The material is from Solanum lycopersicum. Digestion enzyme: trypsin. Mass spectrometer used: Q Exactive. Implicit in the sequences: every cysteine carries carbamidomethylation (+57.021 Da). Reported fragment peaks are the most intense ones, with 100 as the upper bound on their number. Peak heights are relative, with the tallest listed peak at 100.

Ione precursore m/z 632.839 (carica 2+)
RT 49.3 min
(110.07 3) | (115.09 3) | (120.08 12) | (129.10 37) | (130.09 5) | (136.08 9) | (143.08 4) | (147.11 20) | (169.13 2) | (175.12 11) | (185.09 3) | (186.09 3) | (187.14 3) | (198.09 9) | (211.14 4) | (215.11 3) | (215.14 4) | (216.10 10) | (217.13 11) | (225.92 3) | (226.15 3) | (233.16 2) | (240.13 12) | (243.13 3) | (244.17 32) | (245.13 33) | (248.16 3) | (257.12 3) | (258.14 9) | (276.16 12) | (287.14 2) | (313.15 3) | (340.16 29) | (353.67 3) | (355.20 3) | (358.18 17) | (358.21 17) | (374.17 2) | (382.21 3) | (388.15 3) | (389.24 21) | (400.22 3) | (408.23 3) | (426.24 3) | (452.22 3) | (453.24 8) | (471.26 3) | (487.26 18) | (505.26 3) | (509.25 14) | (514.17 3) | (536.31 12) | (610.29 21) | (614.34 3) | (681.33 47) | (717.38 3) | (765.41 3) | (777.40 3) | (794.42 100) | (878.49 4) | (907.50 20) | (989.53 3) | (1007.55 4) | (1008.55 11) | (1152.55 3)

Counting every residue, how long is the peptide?
It contains 13 residues.

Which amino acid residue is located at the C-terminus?
Arginine, R.

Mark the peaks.
ion	m/z
y1+	175.12
y4+	452.22
y5+	509.25
y6+	610.29
y7+	681.33
y8+	794.42
y9+	907.50
y10+	1008.55
b2+	143.08
b3+	257.12
b5+	471.26
y2-NH3+	215.11
b4-H2O+	340.16
b5-H2O+	453.24
a2+	115.09
int(AN)	186.09
int(TI-CO)	187.14
int(NT-H2O)	198.09
int(TI)	215.14
int(NT)	216.10
int(ANT)	287.14
int(ANTI)	400.22
immonium Y	136.08

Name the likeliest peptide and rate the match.
AANTILATGGYGR (99%)

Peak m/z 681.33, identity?
m/z 681.33, ion y7+, the last 7 residues (ATGGYGR), charge 1+.

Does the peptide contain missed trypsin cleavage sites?
Zero missed sites.

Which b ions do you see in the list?
b2, b3 and b5.

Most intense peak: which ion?
Ion: y8+. m/z: 794.42. Corresponds to the last 8 residues (LATGGYGR), charge 1+.